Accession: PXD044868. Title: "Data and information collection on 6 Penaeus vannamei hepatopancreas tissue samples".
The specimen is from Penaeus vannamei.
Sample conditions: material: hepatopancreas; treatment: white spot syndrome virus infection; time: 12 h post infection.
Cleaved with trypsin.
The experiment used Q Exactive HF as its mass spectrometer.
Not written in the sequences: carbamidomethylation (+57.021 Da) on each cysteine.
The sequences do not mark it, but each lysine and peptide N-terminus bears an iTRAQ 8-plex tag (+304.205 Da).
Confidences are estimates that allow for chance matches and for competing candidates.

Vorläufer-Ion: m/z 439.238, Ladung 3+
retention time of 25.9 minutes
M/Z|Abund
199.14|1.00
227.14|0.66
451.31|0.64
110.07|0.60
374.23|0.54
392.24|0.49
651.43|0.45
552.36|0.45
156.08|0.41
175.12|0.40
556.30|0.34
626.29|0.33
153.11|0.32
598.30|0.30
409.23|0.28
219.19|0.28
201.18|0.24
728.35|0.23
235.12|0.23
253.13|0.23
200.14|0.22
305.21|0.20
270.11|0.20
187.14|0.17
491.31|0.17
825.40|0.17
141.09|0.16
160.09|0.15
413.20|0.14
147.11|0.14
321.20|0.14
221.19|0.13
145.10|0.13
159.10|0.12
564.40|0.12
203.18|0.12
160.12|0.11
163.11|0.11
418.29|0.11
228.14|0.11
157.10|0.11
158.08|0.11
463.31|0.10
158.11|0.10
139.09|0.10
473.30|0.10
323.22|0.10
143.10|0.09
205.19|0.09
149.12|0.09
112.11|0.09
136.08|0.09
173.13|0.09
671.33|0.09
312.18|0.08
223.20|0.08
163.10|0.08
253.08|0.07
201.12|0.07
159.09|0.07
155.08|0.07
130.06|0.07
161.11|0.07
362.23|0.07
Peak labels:
110.07	H immonium
175.12	y1
270.11	PGD internal
312.18	y2
392.24	b1
409.23	y3
413.20	y7++
473.30	b2-H2O
491.31	b2
556.30	y4
671.33	y5
728.35	y6
825.40	y7
Candidate peptides:
- SVPGDFPHR (confident, 99%)
Formula: C52[13C]7H90N17[15N]O16
Bond coverage: 8 of 8
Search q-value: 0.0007
Protein match: Uncharacterized protein (C7M84_009146, A0A3R7M492)
Protein's organism: Penaeus vannamei